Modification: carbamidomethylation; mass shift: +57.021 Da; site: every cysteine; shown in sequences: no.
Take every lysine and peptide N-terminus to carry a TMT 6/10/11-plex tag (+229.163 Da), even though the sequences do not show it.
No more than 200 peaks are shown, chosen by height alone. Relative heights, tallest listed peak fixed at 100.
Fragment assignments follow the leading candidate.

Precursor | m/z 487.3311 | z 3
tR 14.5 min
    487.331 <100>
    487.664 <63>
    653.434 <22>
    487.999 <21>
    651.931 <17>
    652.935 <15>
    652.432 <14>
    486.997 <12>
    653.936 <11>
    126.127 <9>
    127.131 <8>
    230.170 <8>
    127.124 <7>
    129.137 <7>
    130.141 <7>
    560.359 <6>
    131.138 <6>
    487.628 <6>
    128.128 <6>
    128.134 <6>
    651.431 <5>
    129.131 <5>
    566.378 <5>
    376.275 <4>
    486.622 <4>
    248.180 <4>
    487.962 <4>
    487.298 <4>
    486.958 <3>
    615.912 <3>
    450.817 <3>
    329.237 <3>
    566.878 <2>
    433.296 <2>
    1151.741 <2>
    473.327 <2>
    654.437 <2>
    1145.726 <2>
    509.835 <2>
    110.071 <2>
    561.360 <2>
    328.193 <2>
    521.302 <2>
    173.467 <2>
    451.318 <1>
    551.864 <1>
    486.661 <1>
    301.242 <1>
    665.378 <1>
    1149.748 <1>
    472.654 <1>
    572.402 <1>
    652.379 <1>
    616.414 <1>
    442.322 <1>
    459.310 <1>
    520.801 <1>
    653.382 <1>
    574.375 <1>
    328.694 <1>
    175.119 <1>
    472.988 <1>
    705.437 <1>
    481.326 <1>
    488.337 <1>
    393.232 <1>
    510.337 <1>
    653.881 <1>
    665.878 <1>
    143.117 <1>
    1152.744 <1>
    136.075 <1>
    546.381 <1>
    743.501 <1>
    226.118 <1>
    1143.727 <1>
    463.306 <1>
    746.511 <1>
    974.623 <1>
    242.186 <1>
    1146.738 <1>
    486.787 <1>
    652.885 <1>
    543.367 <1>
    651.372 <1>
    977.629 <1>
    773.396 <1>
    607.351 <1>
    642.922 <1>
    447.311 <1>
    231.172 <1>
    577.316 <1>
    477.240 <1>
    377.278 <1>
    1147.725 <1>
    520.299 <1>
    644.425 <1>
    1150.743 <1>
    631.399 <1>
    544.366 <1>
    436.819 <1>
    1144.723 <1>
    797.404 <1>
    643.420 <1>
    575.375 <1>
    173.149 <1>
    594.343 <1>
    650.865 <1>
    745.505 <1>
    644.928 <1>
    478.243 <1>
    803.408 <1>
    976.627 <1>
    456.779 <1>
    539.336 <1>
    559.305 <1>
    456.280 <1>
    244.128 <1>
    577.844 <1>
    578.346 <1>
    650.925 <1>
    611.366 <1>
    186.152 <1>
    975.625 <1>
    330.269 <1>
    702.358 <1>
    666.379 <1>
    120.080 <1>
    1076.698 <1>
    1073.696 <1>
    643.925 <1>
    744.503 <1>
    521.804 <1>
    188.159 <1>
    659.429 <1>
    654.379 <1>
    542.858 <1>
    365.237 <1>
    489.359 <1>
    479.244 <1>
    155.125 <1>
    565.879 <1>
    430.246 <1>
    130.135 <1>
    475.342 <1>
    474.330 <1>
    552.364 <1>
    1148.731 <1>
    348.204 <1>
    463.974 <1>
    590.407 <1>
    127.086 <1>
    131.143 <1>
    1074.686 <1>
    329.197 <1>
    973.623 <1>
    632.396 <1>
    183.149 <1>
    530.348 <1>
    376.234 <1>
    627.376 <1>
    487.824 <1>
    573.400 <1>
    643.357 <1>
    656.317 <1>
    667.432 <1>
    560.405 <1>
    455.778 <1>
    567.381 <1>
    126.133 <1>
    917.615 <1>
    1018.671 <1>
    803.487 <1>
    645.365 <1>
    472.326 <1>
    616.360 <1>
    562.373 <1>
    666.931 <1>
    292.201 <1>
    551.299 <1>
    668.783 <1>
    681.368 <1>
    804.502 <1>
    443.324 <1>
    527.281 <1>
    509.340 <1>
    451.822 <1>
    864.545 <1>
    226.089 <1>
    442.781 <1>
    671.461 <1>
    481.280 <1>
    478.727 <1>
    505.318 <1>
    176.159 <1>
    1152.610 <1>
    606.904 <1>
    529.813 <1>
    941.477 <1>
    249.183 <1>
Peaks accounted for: tag reporter at 126.127, tag reporter at 126.133, tag reporter at 127.124, tag reporter at 127.131, tag reporter at 128.128, tag reporter at 128.134, tag reporter at 129.131, tag reporter at 129.137, tag reporter at 130.135, tag reporter at 130.141, tag reporter at 131.138, tag reporter at 131.143, cleaved tag at 230.170, cleaved tag M+1 at 231.172, a1 at 301.242, b1 at 329.237, y1 at 376.275, y1 M+1 at 377.278, b2 at 442.322, b2 M+1 at 443.324, b4^2 at 450.817, b4^2 M+1 at 451.318, b4^2 M+2 at 451.822, y4^2 at 459.310, y2 at 463.306, precursor-H2O^3 at 481.326, precursor^3 at 487.331, precursor^3 M+1 at 487.664, precursor^3 M+2 at 487.999, precursor^3 M+3 at 488.337, y5^2 at 509.835, y5^2 M+1 at 510.337, b6^2 at 542.858, b3 at 543.367, y3 at 560.359, y3 M+1 at 561.360, y6^2 at 566.378, y6^2 M+1 at 566.878, y6^2 M+2 at 567.381, y4 at 917.615, y5 at 1018.671
Candidates, best first:
  VLTKPSK	0.99
Molecular formula: C59[13C]12H125N12[15N]3O16; Error: -1.9 ppm; Bonds covered: 6 of 6; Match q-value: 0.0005; Organism: Chaetomium thermophilum; Precursor neutral mass: 1458.971 Da

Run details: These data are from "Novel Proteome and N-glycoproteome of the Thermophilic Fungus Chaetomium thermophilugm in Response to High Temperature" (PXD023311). Sample: Thermochaetoides thermophila. Digestion of the proteins employed trypsin. The fragmentation method was HCD, and the measurements were made on Q Exactive Plus.